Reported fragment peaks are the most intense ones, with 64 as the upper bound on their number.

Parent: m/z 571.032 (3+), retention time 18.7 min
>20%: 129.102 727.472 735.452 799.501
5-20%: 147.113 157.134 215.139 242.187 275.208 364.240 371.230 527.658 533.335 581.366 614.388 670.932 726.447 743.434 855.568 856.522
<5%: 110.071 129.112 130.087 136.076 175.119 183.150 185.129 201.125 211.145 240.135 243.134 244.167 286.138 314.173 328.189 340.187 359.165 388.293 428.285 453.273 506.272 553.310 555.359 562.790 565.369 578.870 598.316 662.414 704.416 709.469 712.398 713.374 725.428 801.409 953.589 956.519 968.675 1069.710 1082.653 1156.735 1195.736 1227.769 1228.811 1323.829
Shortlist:
- IKEIASTLKPLEIKK - high, 99%
Bonds covered: 12 of 14
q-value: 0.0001
Protein: Conserved archaeal protein (MMP0270, Q6M0K0)
Position in protein: 55-69
Order not fixed by the main ion series: P10-E12
Ions assigned:
147.113: y_1
275.208: y_2
388.293: y_3
727.472: y_6
364.240: y_6++
855.568: y_7
428.285: y_7++
1069.710: y_9
1156.735: y_10
578.870: y_10++
1227.769: y_11
614.388: y_11++
670.932: y_12++
735.452: y_13++
799.501: y_14++
533.335: y_14+++
242.187: b_2
371.230: b_3
743.434: b_7
856.522: b_8
129.102: y_1-H2O
130.087: y_1-NH3
709.469: y_6-H2O
1323.829: y_12-NH3
662.414: y_12-NH3++
726.447: y_13-H2O++
725.428: b_7-H2O
157.134: internal IA-CO
183.150: internal PL-CO
185.129: internal IA
211.145: internal PL
215.139: internal TL
243.134: internal EI
314.173: internal EIA
340.187: internal PLE
453.273: internal PLEI
581.366: internal PLEIK

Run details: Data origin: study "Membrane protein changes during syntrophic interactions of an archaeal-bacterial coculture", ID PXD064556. The study's record names Nitratidesulfovibrio vulgaris str. Hildenborough and Methanococcus maripaludis S2. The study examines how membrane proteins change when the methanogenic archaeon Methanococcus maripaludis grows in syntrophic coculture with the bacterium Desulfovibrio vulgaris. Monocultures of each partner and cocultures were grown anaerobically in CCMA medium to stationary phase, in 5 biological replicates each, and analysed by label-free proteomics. Experimental condition: treatment: monoculture; material: whole cells; medium: CCMA medium, anaerobic, 37 °C; time: stationary phase. The sample was digested using trypsin. Measured on Orbitrap Exploris 480 (HCD).